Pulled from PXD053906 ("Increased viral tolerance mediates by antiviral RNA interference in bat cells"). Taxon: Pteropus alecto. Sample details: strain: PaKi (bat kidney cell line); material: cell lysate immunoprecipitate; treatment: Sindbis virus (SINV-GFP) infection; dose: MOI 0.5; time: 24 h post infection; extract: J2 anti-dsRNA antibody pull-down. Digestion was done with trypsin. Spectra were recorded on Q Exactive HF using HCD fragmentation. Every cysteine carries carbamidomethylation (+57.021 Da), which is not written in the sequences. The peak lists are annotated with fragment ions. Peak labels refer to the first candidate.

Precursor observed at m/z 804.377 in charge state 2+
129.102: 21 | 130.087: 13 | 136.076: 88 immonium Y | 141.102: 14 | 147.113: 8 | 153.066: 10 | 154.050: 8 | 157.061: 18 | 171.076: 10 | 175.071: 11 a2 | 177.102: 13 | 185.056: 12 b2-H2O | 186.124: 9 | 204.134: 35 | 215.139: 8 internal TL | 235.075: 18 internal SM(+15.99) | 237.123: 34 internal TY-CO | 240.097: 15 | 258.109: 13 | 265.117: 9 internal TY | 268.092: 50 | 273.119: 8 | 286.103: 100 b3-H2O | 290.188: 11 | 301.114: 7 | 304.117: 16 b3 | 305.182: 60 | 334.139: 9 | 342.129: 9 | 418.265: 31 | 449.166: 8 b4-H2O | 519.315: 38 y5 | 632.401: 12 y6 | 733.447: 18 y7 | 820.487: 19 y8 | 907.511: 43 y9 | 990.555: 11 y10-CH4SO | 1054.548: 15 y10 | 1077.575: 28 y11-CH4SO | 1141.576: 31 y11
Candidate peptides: {"DSTYSM(+15.99)SSTLSLTKA": 0.99}
Molecular formula: C66H110N16O28S | Calculated monoisotopic mass: 1606.7396 Da | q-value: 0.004 | Cleavage: one end was not made by the enzyme | Residues whose order the peaks leave open: D1-T3, S11-A15